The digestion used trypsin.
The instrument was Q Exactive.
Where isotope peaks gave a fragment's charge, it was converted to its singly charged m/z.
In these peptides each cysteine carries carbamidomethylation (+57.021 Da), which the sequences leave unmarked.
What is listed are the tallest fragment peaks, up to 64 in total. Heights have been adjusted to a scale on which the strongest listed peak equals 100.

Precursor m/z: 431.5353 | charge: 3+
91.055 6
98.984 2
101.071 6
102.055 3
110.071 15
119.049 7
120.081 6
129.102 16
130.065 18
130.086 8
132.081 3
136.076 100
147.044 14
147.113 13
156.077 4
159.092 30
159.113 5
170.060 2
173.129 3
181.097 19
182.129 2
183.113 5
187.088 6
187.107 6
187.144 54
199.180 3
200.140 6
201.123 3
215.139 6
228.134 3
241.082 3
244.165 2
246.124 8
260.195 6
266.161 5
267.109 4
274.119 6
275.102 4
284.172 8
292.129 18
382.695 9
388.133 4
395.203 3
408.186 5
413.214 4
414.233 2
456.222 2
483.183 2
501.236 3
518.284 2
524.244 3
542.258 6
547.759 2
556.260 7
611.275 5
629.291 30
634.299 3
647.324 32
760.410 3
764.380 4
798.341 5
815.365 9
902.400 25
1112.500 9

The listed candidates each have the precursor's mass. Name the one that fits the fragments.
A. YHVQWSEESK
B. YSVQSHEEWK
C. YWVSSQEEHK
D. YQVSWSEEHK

D
The b and y ions that match come to 1 for A, 3 for B, 4 for C and 10 for D.

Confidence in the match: confident, 99%
Ion assignments: 136.076 Y immonium; 629.291 y5; 159.092 W immonium; 902.400 y7; 292.129 b2; 129.102 y1-H2O; 110.071 H immonium; 147.113 y1; 815.365 y6; 1112.500 y9-NH3; 284.172 y2; 130.086 y1-NH3; 556.260 y9-H2O²⁺; 187.107 internal VS; 542.258 y4; 274.119 b2-H2O; 200.140 internal QV-CO; 101.071 Q immonium; 408.186 y6²⁺; 159.113 internal VS-CO; 798.341 y6-NH3; 266.161 y2-H2O; 611.275 y5-H2O; 275.102 b2-NH3; 413.214 y3; 267.109 internal EH; 102.055 E immonium; 524.244 y4-H2O; 501.236 y8²⁺; 395.203 y3-H2O; 228.134 internal QV; 483.183 internal SEEH